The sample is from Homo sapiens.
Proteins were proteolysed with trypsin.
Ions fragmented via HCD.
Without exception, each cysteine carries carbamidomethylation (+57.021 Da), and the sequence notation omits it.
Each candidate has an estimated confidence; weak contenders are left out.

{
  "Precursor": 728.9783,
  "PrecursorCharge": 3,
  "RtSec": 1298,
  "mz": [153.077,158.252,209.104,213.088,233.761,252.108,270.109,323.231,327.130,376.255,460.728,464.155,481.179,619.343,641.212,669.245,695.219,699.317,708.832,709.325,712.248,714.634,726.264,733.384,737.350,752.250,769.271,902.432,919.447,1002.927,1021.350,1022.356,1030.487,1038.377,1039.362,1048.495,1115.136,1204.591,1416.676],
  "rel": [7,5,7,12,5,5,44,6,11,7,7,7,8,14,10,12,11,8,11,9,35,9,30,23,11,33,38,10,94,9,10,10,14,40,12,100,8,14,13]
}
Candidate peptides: {"[+43.0058]-HADNCAGPDGVEGENGGETKK": "very strong, 99%"}
Theoretical neutral mass: 2183.9138 Da; Precursor error: -0.3 ppm; Bonds covered: 13 of 20; Source protein: Transcriptional repressor CTCF (CTCF, P49711); Protein positions: 573-593; Organism: Homo sapiens
Marked peaks: 153.077 (a(1)), 213.088 (internal PD), 252.108 (b(2)), 270.109 (internal GPD), 327.130 (internal GPDG), 376.255 (y(3)), 464.155 (b(4)-NH3), 481.179 (b(4)), 619.343 (y(6)), 641.212 (b(5)), 695.219 (b(6)-NH3), 708.832 (y(14) 2+), 712.248 (b(6)), 733.384 (y(7)), 737.350 (y(15) 2+), 752.250 (b(7)-NH3), 769.271 (b(7)), 902.432 (y(9)-NH3), 919.447 (y(9)), 1002.927 (y(20) 2+), 1021.350 (b(10)-NH3), 1022.356 (b(10)-NH3 iso1), 1030.487 (y(10)-H2O), 1038.377 (b(10)), 1048.495 (y(10)), 1204.591 (y(12)), 1416.676 (y(14))